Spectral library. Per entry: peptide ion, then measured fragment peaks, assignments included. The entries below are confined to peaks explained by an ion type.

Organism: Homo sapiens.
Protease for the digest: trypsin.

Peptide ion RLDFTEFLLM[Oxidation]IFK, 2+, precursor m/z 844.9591
(120.081,100%) [immonium F]
(129.102,53%) [y1-H2O]
(130.086,22%) [y1-NH3]
(147.113,41%) [y1]
(261.127,8%) [int. LM[Oxidation]]
(261.158,8%) [int. FL]
(276.172,12%) [y2-H2O]
(294.181,63%) [y2]
(385.220,28%) [b3]
(407.265,15%) [y3]
(455.231,14%) [b7^2+]
(490.304,14%) [y4-CH4SO]
(511.768,27%) [b8^2+]
(532.288,7%) [b4]
(554.298,9%) [y4]
(568.311,17%) [b9^2+]
(641.832,7%) [b10^2+]
(667.381,8%) [y5]
(762.376,39%) [b6]
(892.433,7%) [b7-NH3]
(909.447,58%) [b7]
(1005.516,11%) [b8-NH3]
(1022.533,75%) [b8]
(1107.613,13%) [a9]
(1135.608,75%) [b9]
(1218.656,72%) [b10-CH4SO]
(1282.663,55%) [b10]
(1331.731,22%) [b11-CH4SO]
(1367.737,30%) [a11]
(1395.750,15%) [b11]
Probability correct: 99%

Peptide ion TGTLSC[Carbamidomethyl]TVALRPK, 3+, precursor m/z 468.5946
(129.102,16%) [y1-H2O]
(130.086,3%) [y1-NH3]
(131.082,17%) [a2]
(133.043,6%) [immonium C(cam)]
(147.113,4%) [y1]
(159.076,21%) [b2]
(173.129,6%) [int. LS-CO]
(183.114,3%) [int. LS-H2O]
(187.144,14%) [int. TL-CO]
(201.125,6%) [int. LS]
(215.140,7%) [int. TL]
(226.155,3%) [y2-H2O]
(242.114,6%) [b3-H2O]
(244.166,10%) [y2]
(248.070,4%) [int. SC[Carbamidomethyl]]
(260.124,5%) [b3]
(292.698,5%) [y5^2+]
(341.227,6%) [int. ALR]
(355.200,3%) [b4-H2O]
(400.267,12%) [y3]
(440.296,7%) [int. VALR]
(442.234,6%) [b5-H2O]
(472.771,4%) [y8^2+]
(513.351,24%) [y4]
(584.387,100%) [y5]
(602.263,3%) [b6-H2O]
(683.457,35%) [y6]
(703.309,6%) [b7-H2O]
(784.502,28%) [y7]
(944.539,13%) [y8]
(1031.562,37%) [y9]
(1144.651,10%) [y10]
(1245.695,5%) [y11]
(1302.725,5%) [y12]
Probability correct: 99%

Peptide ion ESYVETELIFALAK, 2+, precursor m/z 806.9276
(120.081,34%) [immonium F]
(129.103,17%) [y1-H2O]
(136.076,100%) [immonium Y]
(147.113,14%) [y1]
(199.072,14%) [b2-H2O]
(201.124,12%) [y2-NH3]
(215.138,8%) [int. EL-CO]
(217.082,13%) [b2]
(218.151,11%) [y2]
(229.119,10%) [int. VE]
(235.145,18%) [int. YV-CO]
(243.134,10%) [int. EL]
(263.140,12%) [int. YV]
(362.135,38%) [b3-H2O]
(380.144,20%) [b3]
(402.271,15%) [y4]
(461.201,10%) [b4-H2O]
(549.341,30%) [y5]
(662.418,13%) [y6]
(775.506,18%) [y7]
(797.928,8%) [precursor-H2O^2+]
(904.555,21%) [y8]
(1005.602,67%) [y9]
(1116.623,16%) [y10-H2O]
(1134.640,95%) [y10]
(1233.689,29%) [y11]
Probability correct: 99%

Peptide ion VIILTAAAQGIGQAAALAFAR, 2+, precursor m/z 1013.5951
(120.081,11%) [immonium F]
(175.120,11%) [y1]
(185.165,9%) [a2]
(213.159,30%) [b2]
(215.140,5%) [int. LT]
(227.176,7%) [int. II]
(246.156,4%) [y2]
(326.244,31%) [b3]
(357.215,4%) [int. LTAA]
(393.225,10%) [y3]
(439.328,9%) [b4]
(464.262,15%) [y4]
(522.362,6%) [b5-H2O]
(540.373,8%) [b5]
(577.344,11%) [y5]
(593.403,6%) [b6-H2O]
(611.412,6%) [b6]
(648.378,8%) [y6]
(682.445,7%) [b7]
(719.421,11%) [y7]
(753.487,5%) [b8]
(790.456,10%) [y8]
(918.512,15%) [y9]
(938.562,9%) [b10]
(975.536,85%) [y10]
(1088.622,25%) [y11]
(1145.641,100%) [y12]
(1256.676,11%) [y13-NH3]
(1273.701,68%) [y13]
(1344.735,76%) [y14]
(1415.769,68%) [y15]
(1486.812,44%) [y16]
(1587.857,29%) [y17]
(1700.943,11%) [y18]
Probability correct: 99%

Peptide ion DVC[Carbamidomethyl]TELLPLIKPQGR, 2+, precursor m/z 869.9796
(133.043,8%) [immonium C(cam)]
(175.119,11%) [y1]
(375.133,5%) [b3]
(457.249,9%) [y4]
(585.345,8%) [y5]
(587.208,5%) [b5-H2O]
(605.224,8%) [b5]
(718.311,9%) [b6]
(861.455,6%) [precursor-NH3^2+]
(908.568,100%) [y8]
(1021.648,23%) [y9]
(1263.773,6%) [y11]
(1364.820,6%) [y12]
Probability correct: 99%